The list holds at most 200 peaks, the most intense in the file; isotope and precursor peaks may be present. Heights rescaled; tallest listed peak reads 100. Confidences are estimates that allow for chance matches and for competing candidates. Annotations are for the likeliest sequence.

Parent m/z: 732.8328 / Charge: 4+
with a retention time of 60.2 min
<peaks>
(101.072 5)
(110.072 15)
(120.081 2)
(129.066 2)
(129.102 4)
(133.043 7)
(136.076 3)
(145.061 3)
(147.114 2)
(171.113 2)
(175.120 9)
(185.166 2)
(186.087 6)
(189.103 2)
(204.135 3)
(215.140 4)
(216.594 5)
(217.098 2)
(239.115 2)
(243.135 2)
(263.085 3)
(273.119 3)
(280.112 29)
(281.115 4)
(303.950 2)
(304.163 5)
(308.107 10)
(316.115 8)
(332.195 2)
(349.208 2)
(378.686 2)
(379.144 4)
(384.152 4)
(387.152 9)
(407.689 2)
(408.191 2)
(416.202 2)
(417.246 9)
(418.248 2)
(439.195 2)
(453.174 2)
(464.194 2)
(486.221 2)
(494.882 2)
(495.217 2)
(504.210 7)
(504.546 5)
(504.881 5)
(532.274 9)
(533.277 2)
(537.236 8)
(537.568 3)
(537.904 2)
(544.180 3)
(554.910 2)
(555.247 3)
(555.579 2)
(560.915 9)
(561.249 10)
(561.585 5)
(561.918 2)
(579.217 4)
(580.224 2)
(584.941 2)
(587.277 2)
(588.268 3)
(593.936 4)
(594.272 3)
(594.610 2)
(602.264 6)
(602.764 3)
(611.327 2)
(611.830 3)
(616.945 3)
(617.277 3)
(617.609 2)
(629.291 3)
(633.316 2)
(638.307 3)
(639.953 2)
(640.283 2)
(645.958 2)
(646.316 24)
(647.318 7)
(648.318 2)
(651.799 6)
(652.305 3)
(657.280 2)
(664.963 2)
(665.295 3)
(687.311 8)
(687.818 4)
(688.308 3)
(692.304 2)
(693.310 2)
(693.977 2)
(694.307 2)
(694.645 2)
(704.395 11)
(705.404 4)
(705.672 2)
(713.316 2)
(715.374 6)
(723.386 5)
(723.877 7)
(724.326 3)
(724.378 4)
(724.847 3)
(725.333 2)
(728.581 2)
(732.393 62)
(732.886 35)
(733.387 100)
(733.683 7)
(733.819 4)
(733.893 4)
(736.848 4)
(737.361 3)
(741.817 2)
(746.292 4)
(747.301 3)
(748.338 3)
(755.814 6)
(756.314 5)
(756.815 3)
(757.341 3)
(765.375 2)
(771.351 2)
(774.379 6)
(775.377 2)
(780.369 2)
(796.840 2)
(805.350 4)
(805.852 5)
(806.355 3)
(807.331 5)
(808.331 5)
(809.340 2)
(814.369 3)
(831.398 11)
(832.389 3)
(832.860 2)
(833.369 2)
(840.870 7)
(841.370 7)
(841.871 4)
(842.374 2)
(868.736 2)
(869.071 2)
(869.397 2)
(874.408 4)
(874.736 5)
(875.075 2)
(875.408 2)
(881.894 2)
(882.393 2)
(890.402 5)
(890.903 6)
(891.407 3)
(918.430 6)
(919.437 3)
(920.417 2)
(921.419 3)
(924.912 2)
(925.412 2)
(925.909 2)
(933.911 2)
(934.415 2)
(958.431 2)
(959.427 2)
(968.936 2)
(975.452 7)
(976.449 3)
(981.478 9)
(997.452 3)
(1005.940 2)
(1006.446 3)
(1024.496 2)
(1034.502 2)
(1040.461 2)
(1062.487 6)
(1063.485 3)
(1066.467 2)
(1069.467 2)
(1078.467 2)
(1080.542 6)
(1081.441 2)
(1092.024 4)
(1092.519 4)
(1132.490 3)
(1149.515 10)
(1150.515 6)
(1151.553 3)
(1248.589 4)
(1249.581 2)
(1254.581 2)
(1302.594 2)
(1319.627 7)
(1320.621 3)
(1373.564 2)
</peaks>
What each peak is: {"175.120": "y1 +R", "304.163": "y2 +E", "417.246": "y3 +L", "532.274": "y4 +D", "646.316": "y5 +N", "774.379": "y6 +Q", "831.398": "y7 +G", "416.202": "y7 2+", "918.430": "y8 +S", "975.452": "y9 +G", "1062.487": "y10 +S", "1149.515": "y11 +S", "1248.589": "y12 +V", "1319.627": "y13 +A", "1092.024": "y20 2+", "874.408": "y24 3+", "308.107": "b2 +C(cam)F", "379.144": "b3 +A", "746.292": "b6 +ETH", "1373.564": "b11", "755.814": "b12 2+ +H", "504.210": "b12 3+", "805.350": "b13 2+ +V", "537.236": "b13 3+", "840.870": "b14 2+ +A", "560.915": "b14 3+", "890.402": "b15 2+ +V", "593.936": "b15 3+", "933.911": "b16 2+ +S", "1005.940": "b18 2+ +SG", "629.291": "y5-NH3", "757.341": "y6-NH3", "378.686": "y6-H2O 2+", "814.369": "y7-NH3", "407.689": "y7-NH3 2+", "958.431": "y9-NH3", "1132.490": "y11-NH3", "1302.594": "y13-NH3", "651.799": "y13-NH3 2+", "796.840": "b13-NH3 2+", "881.894": "b15-NH3 2+", "924.912": "b16-H2O 2+", "1040.461": "b19-H2O 2+", "1069.467": "b20-NH3 2+", "133.043": "a1", "280.112": "a2", "728.581": "precursor-NH3 4+", "145.061": "internal SG", "171.113": "internal VA", "186.087": "internal GQ", "215.140": "internal LE-CO", "239.115": "internal TH", "243.135": "internal LE", "273.119": "internal SGQ", "439.195": "internal AETH", "101.072": "imm Q", "110.072": "imm H", "120.081": "imm F", "281.115": "a2 M+1", "408.191": "y7-NH3 2+ M+1", "418.248": "y3 M+1", "504.546": "b12 3+ M+1", "504.881": "b12 3+ M+2", "533.277": "y4 M+1", "537.568": "b13 3+ M+1", "537.904": "b13 3+ M+2", "561.249": "b14 3+ M+1", "561.585": "b14 3+ M+2", "561.918": "b14 3+ M+3", "594.272": "b15 3+ M+1", "594.610": "b15 3+ M+2", "647.318": "y5 M+1", "648.318": "y5 M+2", "652.305": "y13-NH3 2+ M+1", "747.301": "b6 M+1", "756.314": "b12 2+ M+1", "756.815": "b12 2+ M+2", "775.377": "y6 M+1", "805.852": "b13 2+ M+1", "806.355": "b13 2+ M+2", "841.370": "b14 2+ M+1", "841.871": "b14 2+ M+2", "842.374": "b14 2+ M+3", "874.736": "y24 3+ M+1", "875.075": "y24 3+ M+2", "875.408": "y24 3+ M+3", "882.393": "b15-NH3 2+ M+1", "890.903": "b15 2+ M+1", "891.407": "b15 2+ M+2", "919.437": "y8 M+1", "925.412": "b16-H2O 2+ M+1", "925.909": "b16-H2O 2+ M+2", "934.415": "b16 2+ M+1", "976.449": "y9 M+1", "1006.446": "b18 2+ M+1", "1063.485": "y10 M+1", "1092.519": "y20 2+ M+1", "1150.515": "y11 M+1", "1320.621": "y13 M+1"}
Possible sequences:
#1 C(cam)FAETHPEC(cam)LQHVAVSSGSGQNDLER (near certain)
Modified residues: carbamidomethylation on C1 and carbamidomethylation on C9
Chemical formula: C120H186N38O44S2
Mass error: +3.2 ppm
Share of listed intensity explained: 48%
Bonds covered: 18 of 25
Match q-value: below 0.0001
Species: Mus musculus
Observed mass: 2927.302 Da

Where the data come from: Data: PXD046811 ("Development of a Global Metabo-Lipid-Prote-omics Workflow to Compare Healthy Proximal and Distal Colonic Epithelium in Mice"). Sampled organism(s): Mus musculus. Digested with trypsin. Measured on Q Exactive HF-X (HCD).